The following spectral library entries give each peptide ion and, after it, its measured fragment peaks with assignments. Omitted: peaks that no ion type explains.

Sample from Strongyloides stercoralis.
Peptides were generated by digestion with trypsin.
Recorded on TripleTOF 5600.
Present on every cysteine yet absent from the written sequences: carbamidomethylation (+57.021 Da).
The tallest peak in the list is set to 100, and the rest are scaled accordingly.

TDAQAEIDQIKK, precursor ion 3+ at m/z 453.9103
<pre>
1258.67:53 <y11>
1143.64:100 <y10>
1055.57:11 <y9-NH3>
944.54:67 <y8>
873.50:25 <y7>
744.46:24 <y6>
631.37:37 <y5>
388.30:12 <y3>
275.21:19 <y2>
217.08:66 <b2>
189.08:16 <a2>
147.11:14 <y1>
</pre>
Est. probability: 99%

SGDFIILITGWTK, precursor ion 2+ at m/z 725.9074
<pre>
1044.63:19 <y9>
931.56:100 <y8>
818.48:60 <y7>
746.42:24 <b7>
728.41:10 <b7-H2O>
705.40:48 <y6>
687.39:10 <y6-H2O>
633.33:13 <b6>
592.32:53 <y5>
520.24:43 <b5>
502.23:16 <b5-H2O>
491.26:41 <y4>
474.23:16 <y4-NH3>
434.23:16 <y3>
407.16:30 <b4>
261.16:13 <int(FI)>
260.09:47 <b3>
248.16:11 <y2>
120.08:32 <imm. F>
</pre>
Est. probability: 99%